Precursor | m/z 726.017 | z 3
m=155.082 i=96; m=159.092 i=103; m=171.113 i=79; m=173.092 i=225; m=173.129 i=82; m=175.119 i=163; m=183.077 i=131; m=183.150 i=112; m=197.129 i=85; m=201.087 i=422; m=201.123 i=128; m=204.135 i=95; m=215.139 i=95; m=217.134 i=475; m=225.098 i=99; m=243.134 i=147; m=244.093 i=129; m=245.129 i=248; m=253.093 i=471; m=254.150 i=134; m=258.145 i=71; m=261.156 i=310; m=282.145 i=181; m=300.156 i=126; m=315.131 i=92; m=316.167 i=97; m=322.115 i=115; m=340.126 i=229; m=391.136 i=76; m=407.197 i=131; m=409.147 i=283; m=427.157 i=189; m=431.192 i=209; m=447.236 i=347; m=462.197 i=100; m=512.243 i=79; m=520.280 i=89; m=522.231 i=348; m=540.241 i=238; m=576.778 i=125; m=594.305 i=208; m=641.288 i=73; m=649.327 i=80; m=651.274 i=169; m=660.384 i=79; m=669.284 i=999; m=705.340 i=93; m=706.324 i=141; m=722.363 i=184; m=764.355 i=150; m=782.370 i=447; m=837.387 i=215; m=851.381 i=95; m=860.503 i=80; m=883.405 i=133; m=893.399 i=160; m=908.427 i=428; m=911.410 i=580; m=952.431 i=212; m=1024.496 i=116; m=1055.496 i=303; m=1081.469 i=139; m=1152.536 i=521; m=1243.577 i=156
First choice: DHSSIEIELPFADQFWGGK
Reliability: secure, 99%
Mods: none
Chemical formula: C100H142N24O31
Calculated mass: 2175.0273 Da
Explained intensity: 72%
Bonds covered: 16 of 18
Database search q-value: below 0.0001
Observed mass: 2175.029 Da
Order taken from the database: D1-H2, G18-K19
Ions assigned:
- y2, 204.135
- y3, 261.156
- y4, 447.236
- y5, 594.305
- y6, 722.363
- y7, 837.387
- y8, 908.427
- y9, 1055.496
- y10 2+, 576.778
- b2, 253.093
- b3, 340.126
- b4, 427.157
- b5, 540.241
- b6, 669.284
- b7, 782.370
- b8, 911.410
- b9, 1024.496
- y6-NH3, 705.340
- b3-H2O, 322.115
- b4-H2O, 409.147
- b5-H2O, 522.231
- b6-H2O, 651.274
- b7-H2O, 764.355
- b8-H2O, 893.399
- a2, 225.098
- a5, 512.243
- a6, 641.288
- internal SI-CO, 173.129
- internal SI, 201.123
- internal IE-CO, 215.139
- internal PF-CO, 217.134
- internal IE, 243.134
- internal DQ, 244.093
- internal PF, 245.129
- internal ADQ, 315.131
- internal PFA, 316.167
- internal PFAD, 431.192
- internal FADQ, 462.197
- internal PFADQF, 706.324
- imm W, 159.092

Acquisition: Species sampled: Staphylococcus aureus. Sample details: strain: SA191REV (sequence type 239); material: cells; medium: LB. The protein sample was treated with trypsin for digestion. Data acquired on Q Exactive HF.